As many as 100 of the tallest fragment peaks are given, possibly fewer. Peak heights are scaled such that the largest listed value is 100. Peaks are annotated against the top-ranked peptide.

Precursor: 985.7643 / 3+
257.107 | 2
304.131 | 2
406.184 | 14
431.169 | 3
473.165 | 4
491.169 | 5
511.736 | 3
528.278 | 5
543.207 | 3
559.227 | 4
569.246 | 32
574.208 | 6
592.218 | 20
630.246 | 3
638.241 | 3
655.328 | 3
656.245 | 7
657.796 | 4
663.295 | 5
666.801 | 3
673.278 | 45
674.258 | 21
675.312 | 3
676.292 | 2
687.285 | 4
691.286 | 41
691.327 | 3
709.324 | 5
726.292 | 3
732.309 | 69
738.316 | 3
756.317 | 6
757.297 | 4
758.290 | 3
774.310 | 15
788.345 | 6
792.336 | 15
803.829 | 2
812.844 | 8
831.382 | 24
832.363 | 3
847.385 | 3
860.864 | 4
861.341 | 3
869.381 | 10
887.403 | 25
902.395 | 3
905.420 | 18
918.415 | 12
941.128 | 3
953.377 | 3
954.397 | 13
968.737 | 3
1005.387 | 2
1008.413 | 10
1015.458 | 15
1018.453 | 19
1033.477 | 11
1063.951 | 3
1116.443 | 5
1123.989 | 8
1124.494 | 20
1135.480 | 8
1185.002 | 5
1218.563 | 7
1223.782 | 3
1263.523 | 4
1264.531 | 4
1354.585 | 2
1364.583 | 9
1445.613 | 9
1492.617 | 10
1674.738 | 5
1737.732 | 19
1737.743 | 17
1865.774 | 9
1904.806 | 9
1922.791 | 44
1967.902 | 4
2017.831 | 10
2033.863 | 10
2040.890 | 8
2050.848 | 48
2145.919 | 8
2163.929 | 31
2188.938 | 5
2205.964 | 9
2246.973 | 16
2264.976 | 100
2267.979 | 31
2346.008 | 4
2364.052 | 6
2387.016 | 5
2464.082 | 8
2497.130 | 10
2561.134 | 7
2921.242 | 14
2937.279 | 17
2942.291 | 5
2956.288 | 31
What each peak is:
406.18: y3+
569.25: y4+
732.31: y5+
831.38: y6+
918.42: y7+
1263.52: y10+
1364.58: y11+
1492.62: y12+
1737.73: y14+
1865.77: y15+
1922.79: y16+
2050.85: y17+
2163.93: y18+
2264.98: y19+
2364.05: y20+
491.17: b5+
592.22: b6+
691.29: b7+
792.34: b8+
905.42: b9+
1033.48: b10+
1218.56: b12+
2387.02: b22+
559.23: y9-NH3++
803.83: y13-NH3++
953.38: y16-NH3++
2145.92: y18-H2O+
2246.97: y19-H2O+
1123.99: y19-H2O++
1124.49: y19-NH3++
2346.01: y20-H2O+
2561.13: y22-H2O+
473.17: b5-H2O+
574.21: b6-H2O+
673.28: b7-H2O+
674.26: b7-NH3+
887.40: b9-H2O+
1015.46: b10-H2O+
1445.61: b14-H2O+
1674.74: b16-H2O+
2205.96: b21-H2O+
663.30: a7+
431.17: internal GQNM
1264.53: y10+ isotope
Candidates, best first:
1. DSSSNTVTLQGQNMQTEDTSVYYC(+57.02)AR | almost certain
Modifications: carbamidomethylation on C24; Elemental formula: C119H187N35O49S2; Monoisotopic mass: 2954.2658 Da; Bonds covered: 16 of 25; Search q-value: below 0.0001; Precursor neutral mass: 2954.271 Da; Order taken from the database: D1-N5, N13-M14, E17-T19, C24-R26

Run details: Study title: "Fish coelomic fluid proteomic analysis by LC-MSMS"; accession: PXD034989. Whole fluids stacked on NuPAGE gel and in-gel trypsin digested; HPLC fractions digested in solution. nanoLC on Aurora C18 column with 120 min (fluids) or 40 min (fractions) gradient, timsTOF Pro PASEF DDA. Proteolytic enzyme: trypsin. The measurements were made on timsTOF Pro.